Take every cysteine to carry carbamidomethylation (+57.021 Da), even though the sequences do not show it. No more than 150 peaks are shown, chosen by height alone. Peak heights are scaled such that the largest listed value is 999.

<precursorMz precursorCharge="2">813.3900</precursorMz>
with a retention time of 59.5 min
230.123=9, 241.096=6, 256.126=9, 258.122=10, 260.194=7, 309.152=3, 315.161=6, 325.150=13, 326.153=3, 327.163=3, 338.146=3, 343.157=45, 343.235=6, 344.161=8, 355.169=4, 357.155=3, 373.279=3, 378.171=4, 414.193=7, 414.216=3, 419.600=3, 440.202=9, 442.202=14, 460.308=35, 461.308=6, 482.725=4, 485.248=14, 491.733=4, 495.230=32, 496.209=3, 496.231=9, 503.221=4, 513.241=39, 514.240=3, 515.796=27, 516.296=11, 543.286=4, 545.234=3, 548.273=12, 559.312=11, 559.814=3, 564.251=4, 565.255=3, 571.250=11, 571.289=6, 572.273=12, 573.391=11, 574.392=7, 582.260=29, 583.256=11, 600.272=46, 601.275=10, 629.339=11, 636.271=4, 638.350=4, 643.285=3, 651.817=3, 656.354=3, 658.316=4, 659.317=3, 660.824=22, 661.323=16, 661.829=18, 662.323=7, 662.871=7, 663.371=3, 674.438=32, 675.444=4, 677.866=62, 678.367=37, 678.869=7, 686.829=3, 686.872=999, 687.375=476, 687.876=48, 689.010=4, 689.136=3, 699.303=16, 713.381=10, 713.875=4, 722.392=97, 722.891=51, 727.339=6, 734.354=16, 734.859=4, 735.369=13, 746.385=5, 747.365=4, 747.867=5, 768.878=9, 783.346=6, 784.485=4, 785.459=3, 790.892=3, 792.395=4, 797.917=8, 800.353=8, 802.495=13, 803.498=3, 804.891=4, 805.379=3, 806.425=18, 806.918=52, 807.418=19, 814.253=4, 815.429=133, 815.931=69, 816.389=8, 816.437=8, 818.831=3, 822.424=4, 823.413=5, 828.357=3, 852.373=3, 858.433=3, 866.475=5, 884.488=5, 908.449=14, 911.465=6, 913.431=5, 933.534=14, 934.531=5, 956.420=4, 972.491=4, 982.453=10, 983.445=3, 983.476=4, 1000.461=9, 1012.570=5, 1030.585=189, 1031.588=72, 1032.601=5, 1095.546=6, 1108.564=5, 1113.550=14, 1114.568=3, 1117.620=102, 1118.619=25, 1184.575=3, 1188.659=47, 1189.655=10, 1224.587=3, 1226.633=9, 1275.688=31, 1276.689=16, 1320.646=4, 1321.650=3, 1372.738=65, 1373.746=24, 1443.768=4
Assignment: SAFPDSLYECLPVK
Probability correct: 60%
Neutral mass: 1624.765 Da
Labelled peaks: y11(2+) 660.824 | y11(2+)+2i 661.829 | y12(2+) 734.354 | y11(2+)+i 661.323 | y7 908.449 | y3 343.235 | y9 1108.564 | y12(2+)+i 734.859 | y11 1320.646 | p-17(2+) 804.891 | y11-18(2+) 651.817 | y11+i 1321.650

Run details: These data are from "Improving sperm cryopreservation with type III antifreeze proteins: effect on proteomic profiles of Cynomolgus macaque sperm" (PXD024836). Sample conditions: organism: Macaca fascicularis; material: sperm. Digestion protease: trypsin. Spectra were acquired on timsTOF Pro.